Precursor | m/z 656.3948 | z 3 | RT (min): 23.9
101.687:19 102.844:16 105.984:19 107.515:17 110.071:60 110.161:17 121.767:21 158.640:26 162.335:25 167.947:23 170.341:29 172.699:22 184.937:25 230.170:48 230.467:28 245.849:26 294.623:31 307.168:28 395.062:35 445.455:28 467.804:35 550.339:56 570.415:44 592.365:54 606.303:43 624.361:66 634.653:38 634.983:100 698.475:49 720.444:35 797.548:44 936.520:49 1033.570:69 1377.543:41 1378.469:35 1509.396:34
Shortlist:
1. VLK[TMT6plex]QVHPDTGISSK[TMT6plex] (almost certain)
Monoisotopic mass: 1966.1617 Da
Bond coverage: 7 of 13
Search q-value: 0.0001
Measured neutral mass: 1966.163 Da
Fragment assignments:
101.687 19 ?
102.844 16 ?
105.984 19 ?
107.515 17 ?
110.071 60 immonium H
110.161 17 ?
121.767 21 ?
158.640 26 ?
162.335 25 ?
167.947 23 ?
170.341 29 ?
172.699 22 ?
184.937 25 ?
230.170 48 tag ion
230.467 28 ?
245.849 26 ?
294.623 31 ?
307.168 28 ?
395.062 35 ?
445.455 28 ?
467.804 35 b6++
550.339 56 y3
570.415 44 b3
592.365 54 ?
606.303 43 ?
624.361 66 b9++
634.653 38 ?
634.983 100 ?
698.475 49 b4
720.444 35 y5
797.548 44 b5
936.520 49 y7
1033.570 69 y8
1377.543 41 ?
1378.469 35 ?
1509.396 34 ?

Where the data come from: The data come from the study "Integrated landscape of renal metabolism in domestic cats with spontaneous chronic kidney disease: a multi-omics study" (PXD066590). The sample derives from Felis catus. Recorded for this sample: material: kidney medulla. The digesting enzyme was trypsin. What were the spectra measured on? Orbitrap Fusion Lumos.